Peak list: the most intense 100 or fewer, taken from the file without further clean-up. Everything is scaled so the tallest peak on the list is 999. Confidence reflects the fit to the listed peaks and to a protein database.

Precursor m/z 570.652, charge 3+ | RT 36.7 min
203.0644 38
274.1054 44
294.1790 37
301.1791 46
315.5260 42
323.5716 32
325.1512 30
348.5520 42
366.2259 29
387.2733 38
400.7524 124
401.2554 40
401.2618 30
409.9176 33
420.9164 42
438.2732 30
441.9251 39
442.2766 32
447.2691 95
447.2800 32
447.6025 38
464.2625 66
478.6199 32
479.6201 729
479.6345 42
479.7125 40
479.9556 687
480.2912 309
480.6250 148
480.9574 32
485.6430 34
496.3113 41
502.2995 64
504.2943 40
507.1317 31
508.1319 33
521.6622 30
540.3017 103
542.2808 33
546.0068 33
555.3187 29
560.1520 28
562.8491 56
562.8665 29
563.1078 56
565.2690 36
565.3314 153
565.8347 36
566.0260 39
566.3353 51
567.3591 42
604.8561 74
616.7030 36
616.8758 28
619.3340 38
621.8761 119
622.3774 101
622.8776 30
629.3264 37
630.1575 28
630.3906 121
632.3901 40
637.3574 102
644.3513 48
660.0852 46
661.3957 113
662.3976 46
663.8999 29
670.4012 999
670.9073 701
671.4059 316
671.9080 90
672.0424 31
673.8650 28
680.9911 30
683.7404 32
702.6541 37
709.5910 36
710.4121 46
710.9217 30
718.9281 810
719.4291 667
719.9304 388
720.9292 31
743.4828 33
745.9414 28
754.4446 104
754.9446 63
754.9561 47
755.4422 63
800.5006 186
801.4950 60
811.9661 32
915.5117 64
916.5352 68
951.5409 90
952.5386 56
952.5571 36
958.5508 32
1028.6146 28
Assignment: SDAPPLTLDGIKDRVL (0.99)
Chemical formula: C75H128N20O25; Backbone bonds with an ion: 13 of 15; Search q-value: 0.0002; Species: Mus musculus; Residues whose order the peaks leave open: R14-L16
Annotation:
- 203.0644: b2
- 274.1054: b3
- 387.2733: y3
- 400.7524: y7++
- 401.2554: y7++ 13C
- 479.6201: y13+++
- 479.9556: y13+++ 13C
- 480.2912: y13+++ 13C2
- 480.6250: y13+++ 13C3
- 502.2995: y4
- 540.3017: int PLTLD
- 565.3314: y10++
- 565.8347: y10++ 13C
- 621.8761: y11++
- 622.3774: y11++ 13C
- 622.8776: y11++ 13C2
- 630.3906: y5
- 637.3574: int PPLTLD
- 661.3957: y12-H2O++
- 670.4012: y12++
- 670.9073: y12++ 13C
- 671.4059: y12++ 13C2
- 671.9080: y12++ 13C3
- 710.4121: y13-NH3++
- 718.9281: y13++
- 719.4291: y13++ 13C
- 719.9304: y13++ 13C2
- 743.4828: y6
- 745.9414: y14-NH3++
- 754.4446: y14++
- 754.9446: y14++ 13C
- 755.4422: y14++ 13C2
- 800.5006: y7
- 811.9661: y15++
- 915.5117: y8
- 1028.6146: y9

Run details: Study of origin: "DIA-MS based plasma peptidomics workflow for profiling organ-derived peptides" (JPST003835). Sample organism: Mus musculus. Sample conditions: material: kidney; extract: endogenous peptide extract. No protease step here; the peptides were measured undigested. Acquired on timsTOF HT.